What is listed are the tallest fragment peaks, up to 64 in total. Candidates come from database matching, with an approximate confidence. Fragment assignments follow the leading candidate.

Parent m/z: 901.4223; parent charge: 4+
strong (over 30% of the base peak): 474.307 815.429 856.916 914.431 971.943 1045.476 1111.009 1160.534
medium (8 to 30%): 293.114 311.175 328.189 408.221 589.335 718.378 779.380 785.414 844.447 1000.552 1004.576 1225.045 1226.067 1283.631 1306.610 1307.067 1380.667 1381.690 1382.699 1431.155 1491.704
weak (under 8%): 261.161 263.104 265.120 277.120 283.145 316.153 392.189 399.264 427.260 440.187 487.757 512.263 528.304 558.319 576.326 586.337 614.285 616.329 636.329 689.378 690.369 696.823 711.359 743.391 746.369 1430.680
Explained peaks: y4 (474.307), y5 (589.335), y6 (718.378), y7 (815.429), y7²⁺ (408.221), y12²⁺ (711.359), y15²⁺ (856.916), y16²⁺ (914.431), y17²⁺ (971.943), y18²⁺ (1045.476), y19²⁺ (1111.009), y20²⁺ (1160.534), y21²⁺ (1225.045), y22²⁺ (1306.610), b3 (328.189), b4 (427.260), b5 (528.304), b7 (743.391), b8 (844.447), b11 (1283.631), b12 (1382.699), a4 (399.264), int. FD (263.104), int. YE-CO (265.120), int. YE (293.114), int. DVT (316.153), int. FYE (440.187)
Best match: VIDVTSQTFYEVMFDDGSFSRDTFPEDIVSR, probability 0.99
Modifications: none; Chemical formula: C160H236N38O55S; Precursor error: +1.2 ppm; Cleavages seen: 18 of 30; From protein: Lysine-specific demethylase 4C (Kdm4c, Q8VCD7); Organism: Mus musculus; Measured neutral mass: 3601.660 Da

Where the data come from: Origin (species): Mus musculus. Sample conditions: material: nuclear extract; extract: GFP-trap immunoprecipitate. Digest: trypsin. How were the spectra acquired? On Q Exactive HF-X, using HCD.